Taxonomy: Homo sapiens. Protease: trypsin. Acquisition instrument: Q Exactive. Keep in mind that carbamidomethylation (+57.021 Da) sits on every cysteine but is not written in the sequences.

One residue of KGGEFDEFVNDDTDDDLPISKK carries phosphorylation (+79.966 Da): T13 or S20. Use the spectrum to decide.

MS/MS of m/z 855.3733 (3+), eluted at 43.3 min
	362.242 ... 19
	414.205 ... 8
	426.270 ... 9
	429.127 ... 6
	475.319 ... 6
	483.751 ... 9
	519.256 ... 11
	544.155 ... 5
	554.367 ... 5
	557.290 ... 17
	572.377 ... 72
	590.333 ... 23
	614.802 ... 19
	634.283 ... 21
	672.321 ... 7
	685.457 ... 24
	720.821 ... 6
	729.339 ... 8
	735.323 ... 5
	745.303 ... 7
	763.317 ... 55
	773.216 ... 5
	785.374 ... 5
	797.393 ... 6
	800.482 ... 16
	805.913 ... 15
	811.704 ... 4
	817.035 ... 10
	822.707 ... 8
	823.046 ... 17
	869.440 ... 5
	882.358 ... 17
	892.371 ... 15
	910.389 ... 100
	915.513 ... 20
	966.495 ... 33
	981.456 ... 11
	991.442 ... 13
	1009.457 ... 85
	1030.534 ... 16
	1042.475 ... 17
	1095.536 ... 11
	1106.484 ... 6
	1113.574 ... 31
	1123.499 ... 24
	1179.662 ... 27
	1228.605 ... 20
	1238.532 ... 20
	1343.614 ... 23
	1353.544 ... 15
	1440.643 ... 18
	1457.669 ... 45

When tested against y5 at 572.377, y6 at 685.457 and y8 at 915.513, the placement at T13 holds and the placement at S20 does not. The modified residue is T13: KGGEFDEFVNDDT[+79.9663]DDDLPISKK.

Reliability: 0.99
Ion assignments: 910.389 -> b8, 1009.457 -> b9, 572.377 -> y5, 763.317 -> b7, 1457.669 -> y13-H3PO4, 1113.574 -> y10-H3PO4, 1123.499 -> b10, 685.457 -> y6, 1343.614 -> y12-H3PO4, 634.283 -> b6, 1238.532 -> b11, 1228.605 -> y11-H3PO4, 915.513 -> y8, 362.242 -> y3, 614.802 -> y11-H3PO4^2, 557.290 -> y10-H3PO4^2, 823.046 -> p-H3PO4^3+i, 1030.534 -> y9, 800.482 -> y7, 892.371 -> b8-H2O, 1353.544 -> b12, 991.442 -> b9-H2O, 981.456 -> a9, 519.256 -> b5, 426.270 -> internal PISK, 822.707 -> p-H3PO4^3, 729.339 -> y13-H3PO4^2, 745.303 -> b7-H2O, 672.321 -> y12-H3PO4^2, 1106.484 -> b10-NH3, 475.319 -> y4, 554.367 -> y5-H2O, 735.323 -> a7